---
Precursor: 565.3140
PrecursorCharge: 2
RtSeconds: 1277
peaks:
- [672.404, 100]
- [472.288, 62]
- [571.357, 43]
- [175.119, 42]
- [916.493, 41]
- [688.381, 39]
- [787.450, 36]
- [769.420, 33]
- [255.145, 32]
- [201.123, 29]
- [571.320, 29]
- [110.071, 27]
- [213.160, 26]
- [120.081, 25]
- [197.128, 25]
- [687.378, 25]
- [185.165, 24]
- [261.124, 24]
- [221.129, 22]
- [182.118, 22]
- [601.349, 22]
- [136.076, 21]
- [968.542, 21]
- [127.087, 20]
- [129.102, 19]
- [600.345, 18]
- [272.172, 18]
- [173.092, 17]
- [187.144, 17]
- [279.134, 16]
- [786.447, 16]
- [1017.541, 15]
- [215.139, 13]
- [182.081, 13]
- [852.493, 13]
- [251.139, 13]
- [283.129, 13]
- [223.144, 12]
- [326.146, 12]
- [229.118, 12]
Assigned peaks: 175.119 = y(1), 600.345 = y(5), 687.378 = y(6), 786.447 = y(7), 215.139 = b(2), 769.420 = y(7)-NH3, 197.128 = b(2)-H2O, 187.144 = a(2)
Sequence: LTEVSPNLTR
Estimated confidence: very strong, 99%
Lower-ranked matches: nothing close
PTMs: none
Chemical formula: C48H84N14O17
Calculated mass: 1128.6139 Da
Bond coverage: 5 of 9
Source protein: NADH-ubiquinone oxidoreductase 75 kDa subunit, mitochondrial (O3P69_002825, A0AAW0UQ39)
Residues: 638-647
Measured neutral mass: 1128.613 Da
Residues the ladder does not order: L1-T2, P6-T9

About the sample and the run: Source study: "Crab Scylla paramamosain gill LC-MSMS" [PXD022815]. Sample origin: Scylla paramamosain. The protease used was trypsin. Spectra were acquired by HCD fragmentation; the instrument was Orbitrap Fusion Lumos.